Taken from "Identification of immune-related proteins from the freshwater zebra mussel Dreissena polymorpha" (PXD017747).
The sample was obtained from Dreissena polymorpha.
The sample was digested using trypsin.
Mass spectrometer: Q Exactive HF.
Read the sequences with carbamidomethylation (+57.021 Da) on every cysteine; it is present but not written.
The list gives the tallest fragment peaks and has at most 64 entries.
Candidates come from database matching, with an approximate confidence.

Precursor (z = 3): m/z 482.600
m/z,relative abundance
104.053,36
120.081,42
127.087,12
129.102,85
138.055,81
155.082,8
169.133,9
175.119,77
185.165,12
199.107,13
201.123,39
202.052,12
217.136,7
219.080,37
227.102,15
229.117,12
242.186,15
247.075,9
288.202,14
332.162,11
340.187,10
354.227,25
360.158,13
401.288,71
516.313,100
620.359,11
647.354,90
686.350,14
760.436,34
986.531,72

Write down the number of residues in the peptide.
12 residues in total.

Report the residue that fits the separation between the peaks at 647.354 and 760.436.
Gap 113.082: leucine or isoleucine (L/I), residue mass 113.084.

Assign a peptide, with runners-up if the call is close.
AM[Oxidation]LKPEIMDLIR [almost certain, 99%]

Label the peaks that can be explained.
* 175.119 = y(1)
* 288.202 = y(2)
* 401.288 = y(3)
* 516.313 = y(4)
* 647.354 = y(5)
* 760.436 = y(6)
* 986.531 = y(8)
* 219.080 = b(2)
* 332.162 = b(3)
* 686.350 = b(6)
* 155.082 = b(2)-64
* 199.107 = internal-PE-28
* 201.123 = internal-DL-28
* 227.102 = internal-PE
* 229.117 = internal-DL
* 242.186 = internal-LK
* 247.075 = internal-MD
* 340.187 = internal-PEI
* 360.158 = internal-IMD
* 104.053 = imm. M

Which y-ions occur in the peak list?
y1, y2, y3, y4, y5, y6 and y8.

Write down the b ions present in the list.
b2, b3 and b6.

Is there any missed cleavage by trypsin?
None.